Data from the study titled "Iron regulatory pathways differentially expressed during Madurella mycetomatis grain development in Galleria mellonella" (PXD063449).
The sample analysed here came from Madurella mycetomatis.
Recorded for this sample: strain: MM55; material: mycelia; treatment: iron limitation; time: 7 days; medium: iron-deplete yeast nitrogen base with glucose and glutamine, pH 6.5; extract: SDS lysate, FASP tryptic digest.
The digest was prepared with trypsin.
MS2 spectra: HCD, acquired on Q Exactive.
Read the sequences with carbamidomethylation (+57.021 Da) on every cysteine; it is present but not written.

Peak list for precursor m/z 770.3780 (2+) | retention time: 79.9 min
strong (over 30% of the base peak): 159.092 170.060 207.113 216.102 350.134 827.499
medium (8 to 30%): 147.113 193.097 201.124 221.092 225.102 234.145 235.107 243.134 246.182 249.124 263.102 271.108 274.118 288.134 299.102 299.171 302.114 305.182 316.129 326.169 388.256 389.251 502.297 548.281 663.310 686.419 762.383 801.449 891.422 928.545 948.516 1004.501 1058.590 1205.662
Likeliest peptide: WEEFFDALNAAVK
Posterior probability: 99%
Other possibilities: none found
Mods: none
Formula: C73H102N16O21
Monoisotopic mass: 1538.7405 Da
Bonds covered: 8 of 12
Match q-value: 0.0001
Protein's organism: Madurella mycetomatis
Neutral mass: 1538.741 Da
Residues whose order the peaks leave open: W1-E2, E3-F4, A7-L8
What each peak is: 147.113 y1; 159.092 imm W; 246.182 y2; 288.134 a2; 299.171 internal ALN; 316.129 b2; 388.256 y4; 502.297 y5; 686.419 y7; 801.449 y8; 948.516 y9
Probable co-eluting peptide: SFDWLEVDGWASK (2+, m/z 770.36): 234.145 y2; 235.107 b2; 305.182 y3; 350.134 b3; 548.281 y5; 663.310 y6; 762.383 y7; 891.422 y8; 1004.501 y9